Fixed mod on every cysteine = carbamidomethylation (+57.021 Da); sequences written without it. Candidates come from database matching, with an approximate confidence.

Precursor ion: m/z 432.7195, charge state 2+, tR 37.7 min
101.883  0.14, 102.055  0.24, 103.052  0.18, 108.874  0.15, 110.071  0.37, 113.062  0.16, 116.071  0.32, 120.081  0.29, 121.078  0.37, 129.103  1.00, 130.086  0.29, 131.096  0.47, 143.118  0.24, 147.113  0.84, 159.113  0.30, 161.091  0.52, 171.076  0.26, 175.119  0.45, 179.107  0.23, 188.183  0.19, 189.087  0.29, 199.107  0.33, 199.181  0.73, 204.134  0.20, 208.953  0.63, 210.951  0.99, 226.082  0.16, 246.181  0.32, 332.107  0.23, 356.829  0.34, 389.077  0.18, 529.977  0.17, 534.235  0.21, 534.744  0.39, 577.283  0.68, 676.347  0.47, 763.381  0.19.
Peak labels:
147.113  y1 +K
246.181  y2 +V
577.283  y5 +SDE
676.347  y6 +V
763.381  y7 +S
189.087  b2 +TS
129.103  y1-18
130.086  y1-17
171.076  b2-18
161.091  a2
332.107  SDE internal
102.055  immonium E
Sequences that fit: {"TSVSDEVK": "99%"}
PTMs: none
Formula: C35H61N9O16
Calculated mass: 863.4236 Da
Intensity explained: 39%

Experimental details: Source species: Physcomitrium patens. Sample conditions: material: protonema; treatment: high light; time: 1 h; mixed genotypes: wild type background (plastid roGFP2 sensor line) and gr1 knockout. Digestion of the proteins employed trypsin. Spectra from Q Exactive, fragmentation method HCD.